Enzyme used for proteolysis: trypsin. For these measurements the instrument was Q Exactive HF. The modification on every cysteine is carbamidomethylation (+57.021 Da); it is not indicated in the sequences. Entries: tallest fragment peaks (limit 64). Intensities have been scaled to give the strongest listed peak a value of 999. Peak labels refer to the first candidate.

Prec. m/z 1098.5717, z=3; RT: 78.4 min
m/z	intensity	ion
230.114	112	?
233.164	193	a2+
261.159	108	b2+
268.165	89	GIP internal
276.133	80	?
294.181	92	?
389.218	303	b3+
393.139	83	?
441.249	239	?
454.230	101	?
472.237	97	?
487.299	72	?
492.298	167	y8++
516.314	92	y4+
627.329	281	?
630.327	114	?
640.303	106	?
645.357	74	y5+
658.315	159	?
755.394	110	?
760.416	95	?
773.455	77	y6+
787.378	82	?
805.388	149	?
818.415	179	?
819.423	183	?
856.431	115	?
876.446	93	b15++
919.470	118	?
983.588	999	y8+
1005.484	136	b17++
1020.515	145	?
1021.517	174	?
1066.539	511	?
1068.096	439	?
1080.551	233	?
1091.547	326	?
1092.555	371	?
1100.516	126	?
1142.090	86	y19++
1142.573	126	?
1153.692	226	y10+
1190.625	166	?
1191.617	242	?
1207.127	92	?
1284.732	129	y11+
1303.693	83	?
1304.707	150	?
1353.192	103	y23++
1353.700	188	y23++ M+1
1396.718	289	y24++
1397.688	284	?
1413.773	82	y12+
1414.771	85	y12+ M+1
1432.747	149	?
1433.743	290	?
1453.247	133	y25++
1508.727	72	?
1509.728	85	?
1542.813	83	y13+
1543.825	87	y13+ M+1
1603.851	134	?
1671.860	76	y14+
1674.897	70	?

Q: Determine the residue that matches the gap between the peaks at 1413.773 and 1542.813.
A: The step is 129.040; glutamate (E) has residue mass 129.043 and matches it.

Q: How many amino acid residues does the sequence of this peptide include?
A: 28 residues.

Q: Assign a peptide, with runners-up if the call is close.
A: LFQISGHVERPCVVEEEMGIPLKELIDR (99%)